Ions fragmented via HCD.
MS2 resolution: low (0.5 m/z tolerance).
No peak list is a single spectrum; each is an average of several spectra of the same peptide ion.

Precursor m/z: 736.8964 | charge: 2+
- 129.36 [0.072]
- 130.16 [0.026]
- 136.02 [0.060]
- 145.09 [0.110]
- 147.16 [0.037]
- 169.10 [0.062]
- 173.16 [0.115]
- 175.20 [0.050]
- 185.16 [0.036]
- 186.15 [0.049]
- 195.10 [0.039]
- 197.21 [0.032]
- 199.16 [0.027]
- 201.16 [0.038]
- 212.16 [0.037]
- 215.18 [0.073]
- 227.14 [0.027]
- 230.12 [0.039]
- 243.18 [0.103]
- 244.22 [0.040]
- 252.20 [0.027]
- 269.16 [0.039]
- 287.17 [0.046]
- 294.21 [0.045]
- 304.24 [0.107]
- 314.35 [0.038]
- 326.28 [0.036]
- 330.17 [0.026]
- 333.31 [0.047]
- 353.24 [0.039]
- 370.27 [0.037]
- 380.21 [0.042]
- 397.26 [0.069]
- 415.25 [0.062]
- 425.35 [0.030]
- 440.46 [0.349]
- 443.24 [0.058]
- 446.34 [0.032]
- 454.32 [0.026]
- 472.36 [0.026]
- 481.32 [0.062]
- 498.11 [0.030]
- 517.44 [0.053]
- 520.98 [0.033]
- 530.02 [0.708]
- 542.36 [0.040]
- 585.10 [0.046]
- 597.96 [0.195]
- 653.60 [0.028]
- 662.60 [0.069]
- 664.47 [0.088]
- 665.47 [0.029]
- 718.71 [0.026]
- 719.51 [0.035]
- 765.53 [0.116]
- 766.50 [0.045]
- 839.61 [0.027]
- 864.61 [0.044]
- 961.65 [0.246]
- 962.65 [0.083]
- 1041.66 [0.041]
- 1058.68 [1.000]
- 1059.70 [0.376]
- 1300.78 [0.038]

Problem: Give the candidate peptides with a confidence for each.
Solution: TAGGQPPVTFAIASR
Assignment confidence: 0.99
Other contenders: none

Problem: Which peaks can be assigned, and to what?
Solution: 1058.68 y10, 530.02 y10^2, 1059.70 y10+i, 961.65 y9, 765.53 y7, 173.16 b2, 145.09 a2, 664.47 y6, 962.65 y9+i, 397.26 b5-H2O, 415.25 b5, 481.32 y9^2, 517.44 y5, 175.20 y1, 333.31 y3, 287.17 b4, 766.50 y7+i, 864.61 y8, 1041.66 y10-NH3, 230.12 b3, 269.16 b4-H2O, 1300.78 y13, 212.16 b3-H2O, 446.34 y4, 665.47 y6+i

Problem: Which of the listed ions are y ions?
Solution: y1, y3, y4, y5, y6, y7, y8, y9, y10 and y13.

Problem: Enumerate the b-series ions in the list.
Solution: b2, b3, b4 and b5.

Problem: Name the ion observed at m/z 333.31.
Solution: Peak at m/z 333.31, assigned y3: the last 3 residues (ASR), charge 1+.